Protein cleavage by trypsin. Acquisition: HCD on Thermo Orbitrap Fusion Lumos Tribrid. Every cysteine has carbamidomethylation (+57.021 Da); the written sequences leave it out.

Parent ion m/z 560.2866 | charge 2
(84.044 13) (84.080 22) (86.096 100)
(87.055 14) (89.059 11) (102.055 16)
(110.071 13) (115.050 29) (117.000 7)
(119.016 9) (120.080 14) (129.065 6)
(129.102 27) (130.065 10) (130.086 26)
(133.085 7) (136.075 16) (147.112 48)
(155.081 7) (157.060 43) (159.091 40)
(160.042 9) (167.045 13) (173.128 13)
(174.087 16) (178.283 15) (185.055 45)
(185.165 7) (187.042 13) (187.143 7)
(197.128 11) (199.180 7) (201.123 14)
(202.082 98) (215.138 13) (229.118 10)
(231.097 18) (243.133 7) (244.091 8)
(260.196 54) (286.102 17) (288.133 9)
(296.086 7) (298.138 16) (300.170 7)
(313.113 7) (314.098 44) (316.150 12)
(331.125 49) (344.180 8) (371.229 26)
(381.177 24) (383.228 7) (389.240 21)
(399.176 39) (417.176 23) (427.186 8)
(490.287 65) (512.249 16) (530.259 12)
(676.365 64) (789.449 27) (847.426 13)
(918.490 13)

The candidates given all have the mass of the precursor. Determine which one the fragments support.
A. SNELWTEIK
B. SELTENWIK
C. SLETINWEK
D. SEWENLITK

Choose A, SNELWTEIK.

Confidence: almost certain, 99%
Annotation: 86.096 = imm. L/I, 202.082 = b2, 490.287 = y4, 676.365 = y5, 260.196 = y2, 331.125 = b3, 147.112 = y1, 185.055 = b2-17, 314.098 = b3-17, 159.091 = imm. W, 129.102 = y1-18, 789.449 = y6, 371.229 = y3-18, 130.086 = y1-17, 417.176 = int(WTE), 84.080 = imm. K-17, 389.240 = y3, 231.097 = int(TE), 102.055 = imm. E, 174.087 = a2, 87.055 = imm. N, 918.490 = y7, 84.044 = imm. E-18, 215.138 = int(EL-28), 530.259 = int(ELWT), 288.133 = int(WT), 244.091 = int(NE), 427.186 = b4-17, 344.180 = int(TEI), 243.133 = int(EL), 300.170 = int(LW), 313.113 = b3-18